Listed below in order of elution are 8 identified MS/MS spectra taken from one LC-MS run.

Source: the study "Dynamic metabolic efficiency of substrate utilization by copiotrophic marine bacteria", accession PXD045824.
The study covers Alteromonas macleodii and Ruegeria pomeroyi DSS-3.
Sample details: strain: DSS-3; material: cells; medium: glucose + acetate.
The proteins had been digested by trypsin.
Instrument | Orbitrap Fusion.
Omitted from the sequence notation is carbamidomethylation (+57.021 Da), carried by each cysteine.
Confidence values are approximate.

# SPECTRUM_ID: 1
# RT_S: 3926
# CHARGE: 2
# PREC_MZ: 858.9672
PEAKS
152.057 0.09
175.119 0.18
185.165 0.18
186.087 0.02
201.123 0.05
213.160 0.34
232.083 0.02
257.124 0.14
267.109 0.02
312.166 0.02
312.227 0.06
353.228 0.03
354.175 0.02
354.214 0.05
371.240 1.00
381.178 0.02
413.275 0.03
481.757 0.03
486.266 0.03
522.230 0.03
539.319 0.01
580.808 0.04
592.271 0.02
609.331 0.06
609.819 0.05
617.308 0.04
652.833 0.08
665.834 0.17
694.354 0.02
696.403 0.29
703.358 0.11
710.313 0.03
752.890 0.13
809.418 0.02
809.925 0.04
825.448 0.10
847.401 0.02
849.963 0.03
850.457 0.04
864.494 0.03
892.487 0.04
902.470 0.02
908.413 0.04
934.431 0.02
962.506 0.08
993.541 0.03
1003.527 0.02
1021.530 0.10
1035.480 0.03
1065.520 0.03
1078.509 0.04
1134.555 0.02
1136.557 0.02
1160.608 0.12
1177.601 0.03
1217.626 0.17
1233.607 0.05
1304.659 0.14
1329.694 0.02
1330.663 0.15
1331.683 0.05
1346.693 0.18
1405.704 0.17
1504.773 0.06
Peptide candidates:
1. VLVTSGPTHEPIDPVR [secure, 99%]
Chemical formula: C76H125N21O24
Monoisotopic mass: 1715.9206 Da
Precursor mass error: -0.5 ppm
Bond coverage: 11 of 15
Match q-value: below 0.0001
Protein: Coenzyme A biosynthesis bifunctional protein CoaBC (coaBC, Q5LWD4)
Explained peaks: y1 175.119 | a2 185.165 | internal-VT 201.123 | b2 213.160 | internal-HE 267.109 | b3 312.227 | y3-H2O 353.228 | y3-NH3 354.214 | y3 371.240 | b4 413.275 | y8²⁺ 481.757 | y4 486.266 | b6-H2O 539.319 | y10²⁺ 580.808 | y12²⁺ 652.833 | y13-H2O²⁺ 694.354 | y6 696.403 | y13²⁺ 703.358 | y14²⁺ 752.890 | y7 825.448 | parent-H2O²⁺ 849.963 | parent-NH3²⁺ 850.457 | a9 864.494 | b9 892.487 | y8 962.506 | a10 993.541 | b10-H2O 1003.527 | b10 1021.530 | y10 1160.608 | y11 1217.626 | y12 1304.659 | b13 1346.693 | y13 1405.704 | y14 1504.773

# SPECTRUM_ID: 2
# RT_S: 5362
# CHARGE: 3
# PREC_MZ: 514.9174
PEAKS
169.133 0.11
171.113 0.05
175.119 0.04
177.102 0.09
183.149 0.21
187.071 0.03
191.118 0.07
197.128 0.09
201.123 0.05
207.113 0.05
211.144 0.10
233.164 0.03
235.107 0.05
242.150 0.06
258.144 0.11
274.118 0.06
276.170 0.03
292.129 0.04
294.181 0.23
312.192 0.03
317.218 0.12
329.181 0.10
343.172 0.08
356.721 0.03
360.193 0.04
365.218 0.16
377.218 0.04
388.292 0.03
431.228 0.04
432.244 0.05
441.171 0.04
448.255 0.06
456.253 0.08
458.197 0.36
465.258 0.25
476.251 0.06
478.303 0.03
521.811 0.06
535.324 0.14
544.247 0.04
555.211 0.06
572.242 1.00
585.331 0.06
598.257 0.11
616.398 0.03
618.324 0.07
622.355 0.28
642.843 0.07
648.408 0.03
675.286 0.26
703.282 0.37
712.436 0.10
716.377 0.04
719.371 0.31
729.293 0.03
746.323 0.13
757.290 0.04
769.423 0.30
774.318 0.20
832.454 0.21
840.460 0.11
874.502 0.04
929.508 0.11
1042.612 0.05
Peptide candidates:
1. RADDNMAFSGLAFK [secure, 99%]
Chemical formula: C67H103N19O21S
Monoisotopic mass: 1541.7297 Da
Precursor mass error: +0.5 ppm
Bond coverage: 10 of 13
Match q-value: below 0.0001
Protein: Elongation factor G (fusA, Q5LMR4)
Explained peaks: internal-GL 171.113 | internal-AD 187.071 | internal-FS-CO 207.113 | internal-FS 235.107 | internal-GLA 242.150 | internal-SGL 258.144 | internal-FSG-H2O 274.118 | y2-H2O 276.170 | internal-FSG 292.129 | y2 294.181 | internal-SGLA 329.181 | b3 343.172 | y3 365.218 | b4-NH3 441.171 | b4 458.197 | y4 478.303 | y5 535.324 | a5 544.247 | b5-NH3 555.211 | b5 572.242 | y6 622.355 | a6 675.286 | b6 703.282 | a7 746.323 | b7-NH3 757.290 | y7 769.423 | b7 774.318 | y8 840.460

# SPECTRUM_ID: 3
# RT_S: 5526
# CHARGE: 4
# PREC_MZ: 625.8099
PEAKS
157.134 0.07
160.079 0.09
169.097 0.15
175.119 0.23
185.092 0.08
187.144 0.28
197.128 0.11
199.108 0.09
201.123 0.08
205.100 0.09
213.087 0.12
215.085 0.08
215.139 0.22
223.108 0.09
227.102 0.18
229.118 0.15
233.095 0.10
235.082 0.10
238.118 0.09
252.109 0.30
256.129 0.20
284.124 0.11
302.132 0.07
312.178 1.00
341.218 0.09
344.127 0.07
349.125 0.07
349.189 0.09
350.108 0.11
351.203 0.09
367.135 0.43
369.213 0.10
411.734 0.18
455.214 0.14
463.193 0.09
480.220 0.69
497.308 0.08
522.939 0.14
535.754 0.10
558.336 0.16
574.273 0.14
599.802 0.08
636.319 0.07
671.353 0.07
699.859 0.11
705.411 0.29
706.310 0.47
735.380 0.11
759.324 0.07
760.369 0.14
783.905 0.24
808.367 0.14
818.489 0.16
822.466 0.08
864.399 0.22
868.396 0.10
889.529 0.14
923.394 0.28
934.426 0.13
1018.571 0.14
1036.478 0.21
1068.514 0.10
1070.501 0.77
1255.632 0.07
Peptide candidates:
1. NHDLPEIDPASLKPGENVFDHR [secure, 99%]
Chemical formula: C109H166N32O36
Monoisotopic mass: 2499.2142 Da
Precursor mass error: -1.5 ppm
Bond coverage: 12 of 21
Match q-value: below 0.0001
Protein: ATPase MipZ (SPO0689, Q5LVL1)
Explained peaks: internal-PA 169.097 | y1 175.119 | internal-DP-CO 185.092 | internal-PE-CO 199.108 | internal-SL 201.123 | y3-H2O²⁺ 205.100 | internal-DP 213.087 | internal-PE 227.102 | internal-DL 229.118 | b2-NH3 235.082 | internal-PAS-H2O 238.118 | b2 252.109 | internal-PAS 256.129 | internal-DPA 284.124 | y2 312.178 | b3-H2O 349.125 | b3-NH3 350.108 | b3 367.135 | internal-PASL 369.213 | internal-DLPE 455.214 | b4-NH3 463.193 | b4 480.220 | internal-PASLK 497.308 | y14³⁺ 522.939 | y9²⁺ 535.754 | y4 574.273 | y10²⁺ 599.802 | y12²⁺ 699.859 | b6 706.310 | y13²⁺ 735.380 | y14²⁺ 783.905 | b8 934.426 | y9 1070.501

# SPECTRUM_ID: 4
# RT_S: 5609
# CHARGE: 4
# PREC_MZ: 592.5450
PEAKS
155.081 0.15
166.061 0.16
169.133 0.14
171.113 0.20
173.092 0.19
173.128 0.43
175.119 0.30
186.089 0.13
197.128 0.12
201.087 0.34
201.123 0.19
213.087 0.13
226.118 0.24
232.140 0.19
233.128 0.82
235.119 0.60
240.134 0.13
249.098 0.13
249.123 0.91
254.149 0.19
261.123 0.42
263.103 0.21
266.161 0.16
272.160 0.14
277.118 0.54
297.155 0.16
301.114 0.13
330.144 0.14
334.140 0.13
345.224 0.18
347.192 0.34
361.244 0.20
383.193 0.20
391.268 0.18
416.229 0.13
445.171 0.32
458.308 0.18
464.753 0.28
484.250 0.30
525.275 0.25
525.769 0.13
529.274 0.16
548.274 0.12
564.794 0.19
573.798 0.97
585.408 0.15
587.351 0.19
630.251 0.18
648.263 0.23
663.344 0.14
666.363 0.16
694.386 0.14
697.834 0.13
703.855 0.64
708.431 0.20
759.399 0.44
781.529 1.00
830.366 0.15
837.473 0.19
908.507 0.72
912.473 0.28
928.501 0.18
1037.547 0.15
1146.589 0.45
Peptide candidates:
1. EAFDAGGISIPYPHSVEIHKEA [probable, 90%]
Chemical formula: C107H159N27O34
Monoisotopic mass: 2366.1543 Da
Precursor mass error: -1.4 ppm
Bond coverage: 8 of 21
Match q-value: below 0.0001
Protein: Small-conductance mechanosensitive channel (SPO3496, Q5LMR6)
Explained peaks: a2 173.092 | b2 201.087 | internal-DAGG 301.114 | b3-H2O 330.144 | internal-AFD 334.140 | y3 347.192 | b4-H2O 445.171 | y4 484.250 | y9²⁺ 525.275 | y10-H2O²⁺ 564.794 | y10²⁺ 573.798 | b7-H2O 630.251 | b7 648.263 | internal-PHSVEI 663.344 | y12²⁺ 703.855 | b9-H2O 830.366 | y8 912.473 | y10 1146.589

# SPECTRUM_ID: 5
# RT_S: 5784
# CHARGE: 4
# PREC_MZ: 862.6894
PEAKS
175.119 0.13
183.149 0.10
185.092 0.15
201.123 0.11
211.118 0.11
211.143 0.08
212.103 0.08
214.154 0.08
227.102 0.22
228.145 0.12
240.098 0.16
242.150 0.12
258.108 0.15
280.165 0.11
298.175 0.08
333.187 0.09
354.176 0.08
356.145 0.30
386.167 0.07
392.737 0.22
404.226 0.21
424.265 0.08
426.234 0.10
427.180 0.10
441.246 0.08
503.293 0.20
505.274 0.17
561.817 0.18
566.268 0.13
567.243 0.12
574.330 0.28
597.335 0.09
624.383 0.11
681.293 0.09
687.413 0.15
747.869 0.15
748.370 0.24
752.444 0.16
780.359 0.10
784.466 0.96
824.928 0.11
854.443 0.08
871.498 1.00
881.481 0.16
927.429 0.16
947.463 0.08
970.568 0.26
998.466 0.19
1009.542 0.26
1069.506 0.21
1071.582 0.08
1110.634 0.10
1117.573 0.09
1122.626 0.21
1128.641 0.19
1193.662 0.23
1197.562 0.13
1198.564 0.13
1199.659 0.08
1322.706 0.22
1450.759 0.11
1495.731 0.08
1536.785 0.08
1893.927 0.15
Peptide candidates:
1. ARPVSLQEQLAEQQEADPEEAGTVSPLAVASAR [secure, 99%]
Chemical formula: C145H239N43O54
Monoisotopic mass: 3446.7278 Da
Precursor mass error: +0.2 ppm
Bond coverage: 22 of 32
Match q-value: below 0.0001
Protein: Type IV pilus biogenesis protein PilP (SPO1427, Q5LTI7)
Explained peaks: y1 175.119 | internal-PL-CO 183.149 | internal-SP 185.092 | internal-SL 201.123 | b2-NH3 211.118 | internal-PL 211.143 | internal-LQ-CO 214.154 | internal-PE 227.102 | b2 228.145 | internal-QE-H2O 240.098 | internal-LQ 242.150 | internal-QE 258.108 | internal-SPL-H2O 280.165 | internal-SPL 298.175 | y3 333.187 | internal-PEE 356.145 | internal-QEQ 386.167 | y8²⁺ 392.737 | y4 404.226 | b4 424.265 | internal-PEEA 427.180 | b8²⁺ 441.246 | y5 503.293 | b9²⁺ 505.274 | b10²⁺ 561.817 | y6 574.330 | b11²⁺ 597.335 | b6 624.383 | y7 687.413 | b7 752.444 | y8 784.466 | b15²⁺ 854.443 | y9 871.498 | b8 881.481 | b17²⁺ 947.463 | y10 970.568 | b9 1009.542 | y12-H2O 1110.634 | b10 1122.626 | y12 1128.641 | b11 1193.662 | b12 1322.706 | b13 1450.759 | b17 1893.927
Probably co-isolated: VEPSLQAAFVDYGGNR, charge 2, m/z 861.93; its peaks: y5 566.268 | y6 681.293 | y7 780.359 | y8 927.429 | y9 998.466 | y10 1069.506 | y11 1197.562

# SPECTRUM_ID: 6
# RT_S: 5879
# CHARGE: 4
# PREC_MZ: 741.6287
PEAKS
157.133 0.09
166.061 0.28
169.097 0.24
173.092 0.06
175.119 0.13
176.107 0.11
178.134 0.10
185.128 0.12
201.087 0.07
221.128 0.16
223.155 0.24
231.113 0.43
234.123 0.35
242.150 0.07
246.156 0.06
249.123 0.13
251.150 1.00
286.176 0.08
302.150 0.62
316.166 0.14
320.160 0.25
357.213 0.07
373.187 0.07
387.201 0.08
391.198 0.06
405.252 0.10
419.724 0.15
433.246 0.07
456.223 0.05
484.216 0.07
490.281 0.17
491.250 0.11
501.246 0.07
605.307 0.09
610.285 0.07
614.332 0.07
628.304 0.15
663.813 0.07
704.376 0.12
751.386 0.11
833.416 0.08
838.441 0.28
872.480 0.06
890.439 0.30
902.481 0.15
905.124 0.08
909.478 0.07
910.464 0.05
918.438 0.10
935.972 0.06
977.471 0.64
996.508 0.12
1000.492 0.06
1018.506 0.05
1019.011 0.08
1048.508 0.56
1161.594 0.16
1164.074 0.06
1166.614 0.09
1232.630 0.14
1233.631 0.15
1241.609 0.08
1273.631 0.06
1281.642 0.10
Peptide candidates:
1. LHPAFANLTEAEM(+15.99)IKDGLSAPLHSGAEK [probable, 90%]
Chemical formula: C130H207N35O42S
Monoisotopic mass: 2962.4859 Da
Precursor mass error: -0.1 ppm
Bond coverage: 10 of 27
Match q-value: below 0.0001
Protein: TRAP transporter solute receptor, TAXI family (SPO2187, Q5LRE3)
Explained peaks: a2 223.155 | b2 251.150 | internal-PAF 316.166 | internal-IKD 357.213 | internal-PAFA 387.201 | y8²⁺ 419.724 | y5 491.250 | internal-PAFAN 501.246 | internal-PAFANL 614.332 | y6 628.304 | b7 751.386 | b15-NH3²⁺ 833.416 | y8 838.441 | b16-H2O²⁺ 890.439 | y26³⁺ 905.124 | y9 909.478 | y10 996.508 | b19-H2O²⁺ 1019.011 | y22²⁺ 1164.074 | y12 1166.614 | y13 1281.642
Probably co-isolated: FTALASGEVDMLAR, charge 2, m/z 740.88; its peaks: y1 175.119 | y2 246.156 | b2 249.123 | b3 320.160 | b4 433.246 | y4 490.281 | y5 605.307 | y6 704.376 | y9 977.471 | y10 1048.508 | y11 1161.594 | y12 1232.630

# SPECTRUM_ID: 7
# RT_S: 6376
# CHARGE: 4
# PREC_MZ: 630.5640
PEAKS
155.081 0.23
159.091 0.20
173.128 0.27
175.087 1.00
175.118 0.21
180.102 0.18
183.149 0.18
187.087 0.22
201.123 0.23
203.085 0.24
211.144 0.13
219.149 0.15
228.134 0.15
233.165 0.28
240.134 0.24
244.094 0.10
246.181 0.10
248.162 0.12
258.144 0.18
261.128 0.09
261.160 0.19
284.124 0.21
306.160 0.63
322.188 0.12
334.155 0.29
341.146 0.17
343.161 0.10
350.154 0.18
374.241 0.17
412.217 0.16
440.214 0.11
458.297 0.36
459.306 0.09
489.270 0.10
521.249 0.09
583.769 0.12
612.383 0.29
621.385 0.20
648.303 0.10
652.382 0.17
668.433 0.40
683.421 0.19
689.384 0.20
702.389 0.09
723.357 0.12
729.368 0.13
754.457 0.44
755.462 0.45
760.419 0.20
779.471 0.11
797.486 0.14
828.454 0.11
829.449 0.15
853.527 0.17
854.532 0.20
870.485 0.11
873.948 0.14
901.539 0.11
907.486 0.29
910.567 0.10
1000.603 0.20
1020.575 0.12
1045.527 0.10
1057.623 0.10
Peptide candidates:
1. FWPGEGVGMGKDHTIFATVDGAVK [probable, 90%]
Chemical formula: C115H171N29O33S
Monoisotopic mass: 2518.2315 Da
Precursor mass error: -1.8 ppm
Bond coverage: 9 of 23
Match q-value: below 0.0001
Protein: Large ribosomal subunit protein bL27 (rpmA, Q5LRY1)
Explained peaks: immonium W 159.091 | internal-GAV 228.134 | internal-GEG 244.094 | y2 246.181 | internal-PGE 284.124 | a2 306.160 | b2 334.155 | internal-PGEG 341.146 | internal-GEGV 343.161 | y4 374.241 | internal-PGEGV 440.214 | y5 489.270 | y7 689.384 | y22³⁺ 729.368 | y8 760.419 | y17²⁺ 873.948 | y9 907.486 | y10 1020.575
Probably co-isolated: GSLFVAAPLGLGR, charge 2, m/z 629.37; its peaks: y1 175.118 | b3 258.144 | y6 612.383 | y7 683.421 | y8 754.457 | y9 853.527

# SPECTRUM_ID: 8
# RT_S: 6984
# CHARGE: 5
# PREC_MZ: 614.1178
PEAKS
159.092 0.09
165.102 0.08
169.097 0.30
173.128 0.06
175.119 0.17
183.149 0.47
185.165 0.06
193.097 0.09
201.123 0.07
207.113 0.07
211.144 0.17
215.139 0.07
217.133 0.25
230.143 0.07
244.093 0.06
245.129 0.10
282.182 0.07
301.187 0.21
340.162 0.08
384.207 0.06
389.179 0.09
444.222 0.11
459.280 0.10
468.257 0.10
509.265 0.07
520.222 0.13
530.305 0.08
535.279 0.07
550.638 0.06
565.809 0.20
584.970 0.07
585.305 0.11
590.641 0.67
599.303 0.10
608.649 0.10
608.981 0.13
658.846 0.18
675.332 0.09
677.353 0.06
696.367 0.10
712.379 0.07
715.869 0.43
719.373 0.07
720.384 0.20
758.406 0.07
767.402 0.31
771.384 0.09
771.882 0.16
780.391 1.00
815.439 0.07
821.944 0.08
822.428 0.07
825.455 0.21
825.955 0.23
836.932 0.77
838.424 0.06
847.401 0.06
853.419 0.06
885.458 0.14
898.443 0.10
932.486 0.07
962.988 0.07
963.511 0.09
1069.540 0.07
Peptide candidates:
1. ADIKPGNAMPFSGMPIGTIVHNIEM(+15.99)KPGK [probable, 90%]
Chemical formula: C135H220N36O39S3
Monoisotopic mass: 3065.5501 Da
Precursor mass error: +0.8 ppm
Bond coverage: 8 of 28
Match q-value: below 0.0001
Protein: Large ribosomal subunit protein uL2 (rplB, Q5LW59)
Explained peaks: y3 301.187 | b8²⁺ 384.207 | y9²⁺ 535.279 | y15³⁺ 550.638 | b7 696.367 | y13²⁺ 720.384 | b8 767.402 | y15²⁺ 825.455 | y15²⁺ M+1 825.955 | b9 898.443 | y8 932.486 | y9 1069.540